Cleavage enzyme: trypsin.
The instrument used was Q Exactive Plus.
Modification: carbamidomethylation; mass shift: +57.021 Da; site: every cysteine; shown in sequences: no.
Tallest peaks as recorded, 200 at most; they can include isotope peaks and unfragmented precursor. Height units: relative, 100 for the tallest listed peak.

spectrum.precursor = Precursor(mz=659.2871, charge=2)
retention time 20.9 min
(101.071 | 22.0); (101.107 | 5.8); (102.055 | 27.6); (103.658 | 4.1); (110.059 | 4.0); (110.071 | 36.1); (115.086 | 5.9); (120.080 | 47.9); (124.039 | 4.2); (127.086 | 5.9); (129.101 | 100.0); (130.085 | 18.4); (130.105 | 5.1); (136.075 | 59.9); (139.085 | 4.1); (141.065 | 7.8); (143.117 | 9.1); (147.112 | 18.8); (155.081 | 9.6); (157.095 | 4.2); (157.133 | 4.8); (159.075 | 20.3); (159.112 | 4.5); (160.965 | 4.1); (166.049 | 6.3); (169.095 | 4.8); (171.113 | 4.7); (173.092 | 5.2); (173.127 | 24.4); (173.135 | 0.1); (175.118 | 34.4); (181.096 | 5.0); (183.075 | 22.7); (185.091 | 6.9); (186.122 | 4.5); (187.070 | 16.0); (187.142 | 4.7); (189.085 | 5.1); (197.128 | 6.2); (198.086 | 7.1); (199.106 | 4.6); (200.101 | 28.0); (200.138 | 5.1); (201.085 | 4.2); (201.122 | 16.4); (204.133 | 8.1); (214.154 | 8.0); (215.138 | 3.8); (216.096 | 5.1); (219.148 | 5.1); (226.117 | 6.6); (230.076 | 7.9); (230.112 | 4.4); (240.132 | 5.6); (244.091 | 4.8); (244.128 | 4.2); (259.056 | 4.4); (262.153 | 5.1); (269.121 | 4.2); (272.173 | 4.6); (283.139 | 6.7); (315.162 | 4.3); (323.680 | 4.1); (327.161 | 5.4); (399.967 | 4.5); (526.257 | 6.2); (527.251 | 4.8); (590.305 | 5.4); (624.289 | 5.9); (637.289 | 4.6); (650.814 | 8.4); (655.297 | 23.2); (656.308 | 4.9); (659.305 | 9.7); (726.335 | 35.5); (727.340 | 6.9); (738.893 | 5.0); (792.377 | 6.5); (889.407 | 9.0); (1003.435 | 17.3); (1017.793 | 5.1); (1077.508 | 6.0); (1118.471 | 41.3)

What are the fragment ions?
imm. Q: 101.07
imm. E: 102.06
imm. Y: 136.08
y1: 175.12
b2-NH3: 183.08
b2: 200.10
y2: 262.15
y4: 526.26
y5-H2O: 637.29
y5: 655.30
y6: 726.34
y6 M+1: 727.34
y7: 889.41
y8: 1003.44
y9: 1118.47

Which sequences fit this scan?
{"AQDNYAETYSR": "99%"}

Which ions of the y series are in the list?
y1, y2, y4, y5, y6, y7, y8 and y9.

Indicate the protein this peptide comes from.
PDEase domain-containing protein (PHATRDRAFT_bd1656, B7S419), residues 232 to 242.

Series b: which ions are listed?
b2.